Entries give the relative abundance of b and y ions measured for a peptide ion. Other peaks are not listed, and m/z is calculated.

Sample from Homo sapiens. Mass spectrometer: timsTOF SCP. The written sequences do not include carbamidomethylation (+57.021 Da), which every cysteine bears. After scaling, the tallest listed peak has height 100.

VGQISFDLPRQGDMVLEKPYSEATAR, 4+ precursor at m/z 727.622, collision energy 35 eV
1) 285.156: 79 b3
2) 347.204: 32 y3
3) 398.240: 66 b4
4) 418.241: 90 y4
5) 447.719: 94 y8^2+
6) 485.272: 49 b5
7) 511.767: 42 y9^2+
8) 547.283: 45 y5
9) 632.830: 90 y11^2+
10) 634.315: 40 y6
11) 649.846: 34 b12^2+
12) 682.364: 25 y12^2+
13) 747.367: 74 b7
14) 747.885: 34 y13^2+
15) 772.880: 35 b14^2+
16) 797.379: 33 y7
17) 860.451: 39 b8
18) 894.432: 100 y8
19) 975.989: 41 y17^2+
20) 1022.527: 52 y9
21) 1151.569: 32 y10

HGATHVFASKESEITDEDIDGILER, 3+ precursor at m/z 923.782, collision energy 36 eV
1) 252.619: 67 b5^2+
2) 304.162: 36 y2
3) 367.172: 50 b4
4) 375.688: 58 b7^2+
5) 417.246: 31 y3
6) 504.231: 54 b5
7) 518.770: 100 b10^2+
8) 530.330: 39 y4
9) 583.291: 50 b11^2+
10) 587.351: 47 y5
11) 603.300: 65 b6
12) 691.328: 56 b13^2+
13) 694.849: 41 y12^2+
14) 702.378: 51 y6
15) 747.870: 75 b14^2+
16) 750.368: 46 b7
17) 798.394: 68 b15^2+
18) 802.886: 34 y14^2+
19) 815.462: 33 y7
20) 821.405: 8 b8
21) 855.908: 67 b16^2+
22) 908.437: 22 b9
23) 930.489: 65 y8
24) 1091.998: 25 b20^2+
25) 1174.559: 24 y10
26) 1275.606: 29 y11

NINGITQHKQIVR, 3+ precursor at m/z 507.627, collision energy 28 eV
1) 228.134: 7 b2
2) 342.177: 5 b3
3) 387.271: 32 y3
4) 390.746: 50 y6^2+
5) 399.199: 5 b4
6) 454.775: 29 y7^2+
7) 503.775: 32 b9^2+
8) 505.299: 35 y8^2+
9) 515.330: 50 y4
10) 590.352: 100 y10^2+
11) 643.425: 21 y5
12) 647.373: 42 y11^2+
13) 703.915: 55 y12^2+
14) 780.484: 27 y6
15) 908.542: 4 y7
16) 1009.590: 22 y8

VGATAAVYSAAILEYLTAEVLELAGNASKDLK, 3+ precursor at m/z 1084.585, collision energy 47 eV
1) 228.134: 94 b3
2) 329.182: 100 b4
3) 400.219: 36 b5
4) 471.256: 97 b6
5) 570.325: 36 b7
6) 661.388: 72 y6
7) 733.388: 61 b8
8) 832.452: 48 y8
9) 1016.573: 16 y10
10) 1075.578: 64 b12
11) 1341.715: 58 y25^2+

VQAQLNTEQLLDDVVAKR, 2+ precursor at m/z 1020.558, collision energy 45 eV
1) 228.134: 69 b2
2) 374.251: 95 y3
3) 427.230: 85 b4
4) 473.319: 85 y4
5) 540.314: 15 b5
6) 572.388: 100 y5
7) 654.357: 17 b6
8) 687.415: 46 y6
9) 755.405: 69 b7
10) 802.442: 17 y7
11) 915.526: 34 y8
12) 1028.610: 17 y9
13) 1156.668: 46 y10
14) 1285.711: 86 y11

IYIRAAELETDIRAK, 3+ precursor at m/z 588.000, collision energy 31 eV
1) 218.150: 24 y2
2) 277.155: 26 b2
3) 301.685: 36 y5^2+
4) 352.208: 27 y6^2+
5) 374.251: 23 y3
6) 409.232: 26 b7^2+
7) 416.730: 61 y7^2+
8) 487.335: 76 y4
9) 530.295: 30 b9^2+
10) 546.340: 19 b4
11) 573.312: 4 y10^2+
12) 602.362: 11 y5
13) 617.377: 24 b5
14) 686.881: 26 y12^2+
15) 688.414: 24 b6
16) 703.410: 50 y6
17) 743.423: 36 y13^2+
18) 808.444: 26 b14^2+
19) 817.457: 100 b7
20) 824.954: 37 y14^2+
21) 832.452: 37 y7
22) 930.541: 22 b8
23) 945.536: 25 y8
24) 1059.583: 19 b9
25) 1216.653: 10 y11

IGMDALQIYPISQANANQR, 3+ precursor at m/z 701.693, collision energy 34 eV
1) 401.202: 100 y7^2+
2) 417.180: 26 b4
3) 417.220: 87 y3
4) 444.718: 46 y8^2+
5) 488.217: 25 b5
6) 488.258: 47 y4
7) 549.786: 32 y10^2+
8) 601.301: 84 b6
9) 602.300: 22 y5
10) 631.318: 69 y11^2+
11) 673.338: 69 y6
12) 729.360: 61 b7
13) 801.396: 45 y7
14) 842.444: 46 b8
15) 888.428: 100 y8
16) 1001.512: 36 y9
17) 1005.507: 10 b9
18) 1098.565: 32 y10

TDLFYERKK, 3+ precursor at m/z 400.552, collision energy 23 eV
1) 362.211: 28 y5^2+
2) 431.309: 100 y3
3) 435.745: 91 y6^2+
4) 492.287: 71 y7^2+
5) 549.801: 85 y8^2+
6) 560.352: 53 y4
7) 723.415: 73 y5
8) 870.483: 47 y6

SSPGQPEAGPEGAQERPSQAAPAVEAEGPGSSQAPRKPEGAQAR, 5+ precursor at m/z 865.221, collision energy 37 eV
1) 457.204: 30 b5
2) 555.312: 52 y10^2+
3) 590.831: 59 y11^2+
4) 654.860: 45 y12^2+
5) 698.376: 48 y13^2+
6) 741.892: 15 y14^2+
7) 770.403: 45 y15^2+
8) 811.358: 100 b9
9) 818.929: 82 y16^2+
10) 847.440: 34 y17^2+
11) 911.961: 44 y18^2+
12) 947.480: 30 y19^2+
13) 981.451: 55 b20^2+
14) 1012.001: 48 y20^2+
15) 1061.535: 23 y21^2+

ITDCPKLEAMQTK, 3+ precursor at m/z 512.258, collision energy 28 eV
1) 248.160: 60 y2
2) 376.219: 10 y3
3) 414.718: 100 b7^2+
4) 507.260: 38 y4
5) 523.289: 77 y9^2+
6) 578.297: 42 y5
7) 603.305: 97 y10^2+
8) 707.339: 55 y6
9) 711.342: 60 y12^2+
10) 820.423: 87 y7
11) 948.518: 51 y8
12) 1045.571: 41 y9

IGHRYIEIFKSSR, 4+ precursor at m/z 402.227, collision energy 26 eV
1) 239.143: 28 y4^2+
2) 262.151: 28 y2
3) 314.172: 36 b5^2+
4) 349.183: 100 y3
5) 369.219: 36 y6^2+
6) 435.235: 39 b7^2+
7) 464.273: 21 b4
8) 477.278: 47 y4
9) 624.346: 58 y5
10) 627.336: 45 b5
11) 649.864: 19 y10^2+
12) 737.430: 56 y6
13) 866.473: 35 y7
14) 869.463: 23 b7

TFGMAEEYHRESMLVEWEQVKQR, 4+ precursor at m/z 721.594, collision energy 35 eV
1) 249.123: 22 b2
2) 303.178: 30 y2
3) 306.145: 64 b3
4) 329.703: 25 y5^2+
5) 394.225: 29 y6^2+
6) 431.272: 85 y3
7) 437.185: 16 b4
8) 487.264: 57 y7^2+
9) 508.222: 20 b5
10) 530.341: 30 y4
11) 551.786: 26 y8^2+
12) 601.320: 24 y9^2+
13) 637.265: 9 b6
14) 657.862: 24 y10^2+
15) 658.399: 65 y5
16) 719.806: 9 b12^2+
17) 723.382: 29 y11^2+
18) 766.308: 15 b7
19) 785.327: 21 b13^2+
20) 787.442: 100 y6
21) 841.869: 17 b14^2+
22) 891.403: 25 b15^2+
23) 909.470: 51 y14^2+
24) 929.371: 19 b8
25) 955.924: 13 b16^2+
26) 973.521: 24 y7
27) 977.999: 20 y15^2+
28) 1059.531: 10 y16^2+
29) 1102.564: 28 y8
30) 1113.485: 12 b18^2+
31) 1124.052: 13 y17^2+
32) 1201.632: 14 y9
33) 1224.092: 11 y19^2+
34) 1314.716: 22 y10
35) 1445.757: 8 y11

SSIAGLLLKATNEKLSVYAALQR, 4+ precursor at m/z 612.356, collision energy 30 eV
1) 288.155: 27 b3
2) 303.178: 6 y2
3) 359.193: 18 b4
4) 416.262: 100 y3
5) 487.299: 82 y4
6) 528.327: 26 b11^2+
7) 529.298: 45 b6
8) 558.336: 43 y5
9) 574.843: 12 y10^2+
10) 639.364: 20 y11^2+
11) 696.386: 24 y12^2+
12) 721.399: 53 y6
13) 746.910: 80 y13^2+
14) 755.466: 37 b8
15) 782.428: 46 y14^2+
16) 820.468: 41 y7
17) 846.476: 37 y15^2+
18) 903.018: 13 y16^2+
19) 907.500: 20 y8
20) 959.560: 56 y17^2+
21) 1020.584: 20 y9
22) 1148.679: 28 y10